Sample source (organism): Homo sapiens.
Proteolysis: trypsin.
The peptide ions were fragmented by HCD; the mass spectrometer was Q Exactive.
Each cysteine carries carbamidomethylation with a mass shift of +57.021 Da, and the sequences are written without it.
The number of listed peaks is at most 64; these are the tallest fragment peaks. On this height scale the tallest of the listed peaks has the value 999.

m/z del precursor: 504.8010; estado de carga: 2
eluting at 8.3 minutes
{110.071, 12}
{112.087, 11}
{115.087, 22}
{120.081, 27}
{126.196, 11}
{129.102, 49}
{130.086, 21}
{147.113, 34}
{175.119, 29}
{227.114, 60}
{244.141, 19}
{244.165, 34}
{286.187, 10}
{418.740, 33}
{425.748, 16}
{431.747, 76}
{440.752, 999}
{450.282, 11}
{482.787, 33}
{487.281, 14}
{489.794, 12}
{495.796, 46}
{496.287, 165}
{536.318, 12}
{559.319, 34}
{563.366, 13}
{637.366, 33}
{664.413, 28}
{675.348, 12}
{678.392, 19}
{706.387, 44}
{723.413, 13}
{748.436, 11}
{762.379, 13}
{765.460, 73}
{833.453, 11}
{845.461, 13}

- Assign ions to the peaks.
  112.087 immonium R-NH3
120.081 immonium F
129.102 y(1)-H2O
130.086 y(1)-NH3
147.113 y(1)
227.114 b(2)-NH3
244.141 b(2)
286.187 y(2)-NH3
431.747 b(7)++
450.282 y(3)
495.796 prec-H2O++
496.287 prec-NH3++
559.319 b(5)
563.366 y(4)
664.413 y(5)
678.392 a(6)
706.387 b(6)
748.436 y(6)-NH3
765.460 y(6)
845.461 b(7)-NH3

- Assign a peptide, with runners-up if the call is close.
  SRTTLFRK
Estimated probability: 99%

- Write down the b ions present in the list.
  b2, b5, b6 and b7.